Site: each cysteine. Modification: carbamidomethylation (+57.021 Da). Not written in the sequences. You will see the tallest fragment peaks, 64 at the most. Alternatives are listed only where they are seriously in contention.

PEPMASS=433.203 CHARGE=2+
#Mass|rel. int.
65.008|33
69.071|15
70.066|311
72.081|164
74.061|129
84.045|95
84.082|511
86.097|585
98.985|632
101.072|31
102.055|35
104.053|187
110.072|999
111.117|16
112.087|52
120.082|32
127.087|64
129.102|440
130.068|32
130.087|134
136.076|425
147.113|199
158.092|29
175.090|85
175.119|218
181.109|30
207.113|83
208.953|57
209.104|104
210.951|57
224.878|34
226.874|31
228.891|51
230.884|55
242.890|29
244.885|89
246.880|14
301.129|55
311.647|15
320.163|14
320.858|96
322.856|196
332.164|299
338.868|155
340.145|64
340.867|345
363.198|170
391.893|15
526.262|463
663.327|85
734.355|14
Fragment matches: 175.119 y1 | 363.198 y3 | 526.262 y4 | 663.327 y5 | 332.164 y5(2+) | 734.355 y6 | 340.145 b3 | 158.092 y1-17 | 175.090 a2 | 74.061 T immonium | 104.053 M immonium | 110.072 H immonium | 112.087 R-17 immonium | 136.076 Y immonium
Call: MAHYTSR
Est. probability: 99%
Lower-ranked matches: none
Mods: none; Intensity explained: 40%; Precursor neutral mass: 864.391 Da; Residues the ladder does not order: T5-S6

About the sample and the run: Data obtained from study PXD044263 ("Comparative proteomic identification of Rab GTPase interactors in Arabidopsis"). Source organism: Arabidopsis thaliana. Sample details: strain: Col-0; material: roots; treatment: naphthyl acetic acid; dose: 5 µM; time: 3 days after treatment (17 days growth); medium: 0.3x Murashige and Skoog, 1% sucrose, liquid; extract: anti-GFP co-immunoprecipitation of crosslinked microsomes. Cleaved with trypsin. Data acquired on Q Exactive.